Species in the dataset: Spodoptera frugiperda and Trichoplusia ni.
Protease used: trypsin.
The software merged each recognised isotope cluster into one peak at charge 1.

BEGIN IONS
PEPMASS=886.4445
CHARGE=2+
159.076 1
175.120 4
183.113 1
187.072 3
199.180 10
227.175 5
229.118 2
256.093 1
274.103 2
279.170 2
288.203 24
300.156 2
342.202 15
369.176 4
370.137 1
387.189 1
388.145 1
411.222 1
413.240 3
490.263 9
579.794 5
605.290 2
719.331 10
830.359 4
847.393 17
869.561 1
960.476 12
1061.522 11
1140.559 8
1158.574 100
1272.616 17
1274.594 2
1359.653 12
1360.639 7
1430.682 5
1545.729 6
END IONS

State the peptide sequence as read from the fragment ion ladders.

A precursor at m/z 886.4445 with charge 2+ means a neutral mass of 1770.874 Da.

Stepping through the y ions from the C-terminus, beginning from water plus a proton (19.018):
y1 175.120: +156.102 = R
y2 288.203: +113.083 = L/I
y4 490.263: +202.060 = a gap that could be A + M, or D + S
y5 605.290: +115.027 = D
y6 719.331: +114.041 = N
y7 847.393: +128.062 = Q
y8 960.476: +113.083 = L/I
y9 1061.522: +101.046 = T
y10 1158.574: +97.052 = P
y11 1272.616: +114.042 = N
y12 1359.653: +87.037 = S
y13 1430.682: +71.029 = A
y14 1545.729: +115.047 = D
Between the last y ion and the whole peptide (MH+): 226.15 = maybe L/I + L/I

b ladder from the N-terminus, baseline proton = 1.007:
b2 227.175: +226.168 = maybe L/I + L/I
b3 342.202: +115.027 = D
b4 413.240: +71.038 = A

Sequence with mass gaps: [226.168 Da]DASNPTLQND[202.060 Da]LR. L stands for leucine or isoleucine, which have the same mass.

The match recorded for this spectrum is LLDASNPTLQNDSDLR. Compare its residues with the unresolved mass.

226.168 Da is LL, whose residues add up to 226.168.
202.060 Da is SD, whose residues add up to 202.059.
The whole peptide comes to 1770.875 Da, against 1770.874 measured.

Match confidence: high
Fragment annotation: 159.076 [internal-AS], 175.120 [y1], 187.072 [internal-DA], 199.180 [a2], 227.175 [b2], 229.118 [internal-LD], 256.093 [internal-DAS-H2O], 274.103 [internal-DAS], 288.203 [y2], 300.156 [internal-LDA], 342.202 [b3], 387.189 [internal-LDAS], 388.145 [internal-DASN], 413.240 [b4], 490.263 [y4], 579.794 [y10++], 605.290 [y5], 719.331 [y6], 830.359 [y7-NH3], 847.393 [y7], 960.476 [y8], 1061.522 [y9], 1140.559 [y10-H2O], 1158.574 [y10], 1272.616 [y11], 1359.653 [y12], 1430.682 [y13], 1545.729 [y14]